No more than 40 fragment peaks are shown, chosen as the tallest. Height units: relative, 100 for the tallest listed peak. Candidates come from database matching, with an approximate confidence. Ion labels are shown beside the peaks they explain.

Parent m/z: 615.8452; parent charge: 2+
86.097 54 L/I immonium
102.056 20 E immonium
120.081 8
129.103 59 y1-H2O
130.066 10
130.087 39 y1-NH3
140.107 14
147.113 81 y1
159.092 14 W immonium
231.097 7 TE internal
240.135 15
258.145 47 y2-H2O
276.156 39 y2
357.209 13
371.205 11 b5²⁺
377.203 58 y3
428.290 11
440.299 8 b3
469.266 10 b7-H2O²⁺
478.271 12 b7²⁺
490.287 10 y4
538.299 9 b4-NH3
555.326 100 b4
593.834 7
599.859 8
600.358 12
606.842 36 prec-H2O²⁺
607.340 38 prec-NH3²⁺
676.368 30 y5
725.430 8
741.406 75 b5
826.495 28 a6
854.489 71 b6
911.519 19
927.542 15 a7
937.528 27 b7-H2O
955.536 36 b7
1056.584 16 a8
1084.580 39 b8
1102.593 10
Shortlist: {"RK[Propionyl]VDWLTEK": "good"}
Modified residues: propionylation on K2 | Elemental formula: C56H91N15O16 | Precursor mass error: -0.8 ppm | Cleavages seen: 6 of 8 | Order not fixed by the main ion series: R1-V3

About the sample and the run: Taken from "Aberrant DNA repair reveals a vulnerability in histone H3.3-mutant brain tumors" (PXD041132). Taxonomy: Homo sapiens. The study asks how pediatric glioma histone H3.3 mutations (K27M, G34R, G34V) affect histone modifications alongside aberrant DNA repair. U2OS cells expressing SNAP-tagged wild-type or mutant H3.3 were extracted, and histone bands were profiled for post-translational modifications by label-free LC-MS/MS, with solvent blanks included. Recorded for this sample: strain: U2OS; material: cells (histone gel bands from total extract). Digest: trypsin. Which instrument and fragmentation? Q Exactive HF and HCD.